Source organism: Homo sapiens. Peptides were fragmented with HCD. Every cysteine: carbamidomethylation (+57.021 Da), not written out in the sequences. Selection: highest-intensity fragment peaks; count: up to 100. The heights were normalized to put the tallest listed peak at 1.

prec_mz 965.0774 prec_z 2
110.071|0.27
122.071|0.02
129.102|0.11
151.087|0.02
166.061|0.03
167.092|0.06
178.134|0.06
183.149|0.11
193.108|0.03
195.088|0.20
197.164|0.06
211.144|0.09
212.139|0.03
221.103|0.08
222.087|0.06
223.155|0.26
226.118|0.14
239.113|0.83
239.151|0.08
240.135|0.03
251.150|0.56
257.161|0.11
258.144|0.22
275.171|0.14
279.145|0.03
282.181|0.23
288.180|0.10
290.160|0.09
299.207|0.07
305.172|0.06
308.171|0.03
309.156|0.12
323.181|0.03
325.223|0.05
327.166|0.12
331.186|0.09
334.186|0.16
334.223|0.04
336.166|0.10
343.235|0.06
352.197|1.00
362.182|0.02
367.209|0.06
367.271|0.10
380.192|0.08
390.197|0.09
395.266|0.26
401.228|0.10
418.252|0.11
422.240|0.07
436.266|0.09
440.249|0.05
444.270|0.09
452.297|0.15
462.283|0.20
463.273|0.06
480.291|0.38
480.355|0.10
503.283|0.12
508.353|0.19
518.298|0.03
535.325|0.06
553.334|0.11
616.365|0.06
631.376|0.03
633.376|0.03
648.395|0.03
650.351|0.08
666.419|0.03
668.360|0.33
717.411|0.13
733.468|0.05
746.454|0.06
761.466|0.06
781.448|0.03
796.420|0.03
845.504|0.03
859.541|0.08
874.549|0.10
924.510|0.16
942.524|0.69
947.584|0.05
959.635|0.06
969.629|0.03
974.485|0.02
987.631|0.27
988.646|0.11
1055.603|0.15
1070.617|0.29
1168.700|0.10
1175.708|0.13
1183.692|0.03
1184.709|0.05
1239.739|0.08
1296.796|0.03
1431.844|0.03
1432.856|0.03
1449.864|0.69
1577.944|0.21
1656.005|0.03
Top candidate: KTHLPLALLPQTLLDQK 99%
Elemental formula: C89H153N23O24; Precursor mass error: -2.9 ppm; Bonds covered: 11 of 16; Order not fixed by the main ion series: K1-H3, P5-L6, P10-Q11, Q16-K17
Peak identities: {"imm H": 110.071, "y1-18": 129.102, "b2-18": 212.139, "y2-18": 257.161, "y2-17": 258.144, "y2": 275.171, "int. PLA": 282.181, "int. PQT-18": 309.156, "int. PQT": 327.166, "int. THL-18": 334.186, "int. THL": 352.197, "b3": 367.209, "y3": 390.197, "int. LPLA": 395.266, "int. LPQT": 440.249, "a4": 452.297, "b4-18": 462.283, "b4": 480.291, "y4": 503.283, "int. PQTLL": 553.334, "y5": 616.365, "b12-18^2": 648.395, "int. PQTLLD": 668.360, "y6": 717.411, "a7": 733.468, "b7": 761.466, "b8": 874.549, "y8-18": 924.510, "y8": 942.524, "a9": 959.635, "b9-18": 969.629, "b9": 987.631, "y9": 1055.603, "y10": 1168.700, "y11": 1239.739, "y13-18": 1431.844, "y13-18 13C": 1432.856, "y13": 1449.864}